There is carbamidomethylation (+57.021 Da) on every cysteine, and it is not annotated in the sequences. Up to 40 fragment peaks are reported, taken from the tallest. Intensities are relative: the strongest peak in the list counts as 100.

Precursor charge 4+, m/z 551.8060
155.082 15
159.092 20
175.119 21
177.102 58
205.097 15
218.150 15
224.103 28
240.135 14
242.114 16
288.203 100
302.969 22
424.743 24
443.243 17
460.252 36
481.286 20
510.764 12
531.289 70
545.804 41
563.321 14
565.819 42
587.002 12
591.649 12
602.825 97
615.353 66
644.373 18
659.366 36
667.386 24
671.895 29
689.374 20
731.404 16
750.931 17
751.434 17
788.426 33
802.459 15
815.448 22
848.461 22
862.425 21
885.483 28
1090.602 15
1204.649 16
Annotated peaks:
mz,ion
218.150,y2
563.321,y5
565.819,y10²⁺
615.353,y11²⁺
671.895,y12²⁺
750.931,y14²⁺
815.448,y15²⁺
667.386,y18³⁺
205.097,b2
862.425,b8
659.366,b12²⁺
177.102,a2
481.286,int RPLN
751.434,y14²⁺ M+1
Top candidate: GFLEKESAIVSRPLNPFTAK
Conf.: fairly confident, 90%
Next best: none in contention
Elemental formula: C101H162N26O29
Matched intensity: 35%
Species: Homo sapiens
Neutral mass: 2203.195 Da

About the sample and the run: The sample originates from Homo sapiens. Recorded for this sample: strain: HEK293; material: cells; extract: FLAG immunoprecipitation. The proteins had been digested by trypsin. The instrument in this experiment was Q Exactive HF; ions were fragmented by HCD.